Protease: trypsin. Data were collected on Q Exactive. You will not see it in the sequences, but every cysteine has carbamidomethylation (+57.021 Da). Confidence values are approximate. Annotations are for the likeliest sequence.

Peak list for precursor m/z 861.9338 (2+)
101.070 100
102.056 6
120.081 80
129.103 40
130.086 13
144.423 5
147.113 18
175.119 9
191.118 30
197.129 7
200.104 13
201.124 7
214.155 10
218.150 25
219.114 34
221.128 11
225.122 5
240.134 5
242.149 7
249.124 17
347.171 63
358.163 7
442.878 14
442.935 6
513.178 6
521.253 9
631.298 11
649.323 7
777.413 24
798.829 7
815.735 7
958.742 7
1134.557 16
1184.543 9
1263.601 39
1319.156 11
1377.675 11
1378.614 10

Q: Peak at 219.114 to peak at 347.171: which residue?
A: That is a gap of 128.057, so it matches glutamine (Q) (residue mass 128.059).

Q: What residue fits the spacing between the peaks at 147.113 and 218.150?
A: That is a gap of 71.037, so it matches alanine (A) (residue mass 71.037).

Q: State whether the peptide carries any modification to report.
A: None to report.

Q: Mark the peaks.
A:
m/z 147.113: y1
m/z 218.150: y2
m/z 521.253: y5
m/z 649.323: y6
m/z 777.413: y7
m/z 1134.557: y10
m/z 1263.601: y11
m/z 219.114: b2
m/z 347.171: b3
m/z 129.103: y1-H2O
m/z 130.086: y1-NH3
m/z 201.124: y2-NH3
m/z 631.298: y6-H2O
m/z 191.118: a2
m/z 200.104: int. AQ
m/z 214.155: int. QI-CO
m/z 242.149: int. QI
m/z 358.163: int. IED
m/z 101.070: Imm-Q
m/z 102.056: Imm-E
m/z 120.081: Imm-F

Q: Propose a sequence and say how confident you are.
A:
1. FAQIEDLEKQSSEAK | confident

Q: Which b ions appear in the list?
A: b2 and b3.

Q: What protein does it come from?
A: Treponemal membrane protein A (tmpA, P29721, Treponema phagedenis), residues 71 to 85 (not unique: other genes encoding it, 1).